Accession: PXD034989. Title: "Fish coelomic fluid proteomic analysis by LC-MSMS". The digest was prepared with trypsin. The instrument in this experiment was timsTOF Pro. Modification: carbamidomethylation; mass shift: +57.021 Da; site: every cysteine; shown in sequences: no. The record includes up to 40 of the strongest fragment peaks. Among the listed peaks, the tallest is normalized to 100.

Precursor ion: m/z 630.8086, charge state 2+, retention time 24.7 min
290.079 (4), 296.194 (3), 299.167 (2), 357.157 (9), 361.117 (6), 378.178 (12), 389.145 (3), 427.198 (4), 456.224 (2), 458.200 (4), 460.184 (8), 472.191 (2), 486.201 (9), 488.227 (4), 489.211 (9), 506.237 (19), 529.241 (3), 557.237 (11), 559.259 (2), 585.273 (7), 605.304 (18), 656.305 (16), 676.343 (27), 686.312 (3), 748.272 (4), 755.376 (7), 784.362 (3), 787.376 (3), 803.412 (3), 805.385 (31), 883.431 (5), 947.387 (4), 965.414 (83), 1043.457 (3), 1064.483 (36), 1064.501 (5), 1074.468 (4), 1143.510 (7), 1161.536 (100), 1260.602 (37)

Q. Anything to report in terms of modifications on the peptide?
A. No, none to report.

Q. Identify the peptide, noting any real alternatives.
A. VPVCEAVQCAK (very high)

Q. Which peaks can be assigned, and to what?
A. [(290.079, "int. CE"), (296.194, "b3"), (357.157, "int. PVC"), (361.117, "int. CEA"), (378.178, "y3"), (389.145, "int. VCE"), (456.224, "b4"), (460.184, "int. VCEA"), (486.201, "int. PVCE"), (488.227, "y4-18"), (489.211, "y4-17"), (506.237, "y4"), (557.237, "int. PVCEA"), (585.273, "b5"), (605.304, "y5"), (656.305, "b6"), (676.343, "y6"), (755.376, "b7"), (787.376, "y7-18"), (805.385, "y7"), (883.431, "b8"), (965.414, "y8"), (1043.457, "b9"), (1064.483, "y9"), (1161.536, "y10"), (1260.602, "p")]

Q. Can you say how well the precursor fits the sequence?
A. Taking 630.8074 as the calculated m/z, the error equals +1.9 ppm.